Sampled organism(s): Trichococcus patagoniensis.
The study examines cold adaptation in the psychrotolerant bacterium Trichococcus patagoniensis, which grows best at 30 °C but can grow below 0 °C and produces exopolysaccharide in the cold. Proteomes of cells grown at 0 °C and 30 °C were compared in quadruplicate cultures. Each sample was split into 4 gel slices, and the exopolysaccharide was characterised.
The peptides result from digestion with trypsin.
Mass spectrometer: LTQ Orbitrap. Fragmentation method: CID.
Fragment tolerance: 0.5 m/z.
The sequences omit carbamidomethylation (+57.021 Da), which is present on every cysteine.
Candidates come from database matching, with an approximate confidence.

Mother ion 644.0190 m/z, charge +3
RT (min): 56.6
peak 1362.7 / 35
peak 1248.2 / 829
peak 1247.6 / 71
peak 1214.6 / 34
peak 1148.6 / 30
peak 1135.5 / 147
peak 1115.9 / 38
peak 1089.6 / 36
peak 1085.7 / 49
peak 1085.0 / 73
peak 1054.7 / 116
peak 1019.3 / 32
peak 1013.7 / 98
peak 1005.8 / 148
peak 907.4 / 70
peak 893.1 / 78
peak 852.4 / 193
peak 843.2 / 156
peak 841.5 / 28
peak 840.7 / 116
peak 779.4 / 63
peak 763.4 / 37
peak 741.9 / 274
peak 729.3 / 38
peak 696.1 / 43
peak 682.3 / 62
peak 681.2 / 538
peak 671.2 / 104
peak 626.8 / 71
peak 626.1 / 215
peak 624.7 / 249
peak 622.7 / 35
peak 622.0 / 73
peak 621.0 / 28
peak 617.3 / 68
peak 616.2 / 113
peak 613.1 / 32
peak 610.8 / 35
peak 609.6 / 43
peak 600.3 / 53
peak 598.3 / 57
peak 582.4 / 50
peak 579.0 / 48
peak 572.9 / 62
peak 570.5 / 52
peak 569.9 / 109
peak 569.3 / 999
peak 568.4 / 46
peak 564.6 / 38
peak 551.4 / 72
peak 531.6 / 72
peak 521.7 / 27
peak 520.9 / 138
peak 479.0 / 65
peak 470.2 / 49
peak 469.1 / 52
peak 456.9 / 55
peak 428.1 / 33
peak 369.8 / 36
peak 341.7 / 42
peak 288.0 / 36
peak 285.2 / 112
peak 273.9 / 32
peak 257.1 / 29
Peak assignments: y5 569.3 | b11 1248.2 | b12²⁺ 681.2 | b7 741.9 | b11²⁺ 624.7 | y15²⁺ 852.4 | y15-H2O²⁺ 843.2 | b11-NH3²⁺ or b11-H2O²⁺ 616.2 | y5²⁺ 285.2 | b6 671.2 | b5 600.3 | b4 469.1 | y2 273.9
Peptide call: ILELMAAVDEYIPTPVR
Posterior probability: 0.99
Other candidates: none in contention
Molecular formula: C88H144N20O26S | Monoisotopic mass: 1929.0281 Da | Intensity explained: 54% | Backbone bonds with an ion: 8 of 16 | From protein: Elongation factor Tu (tuf, A0A2T5IP87) | Position in protein: 189-205 | Protein's organism: Trichococcus patagoniensis | Residues whose order the peaks leave open: E3-L4, V8-Y11, P13-P15, V16-R17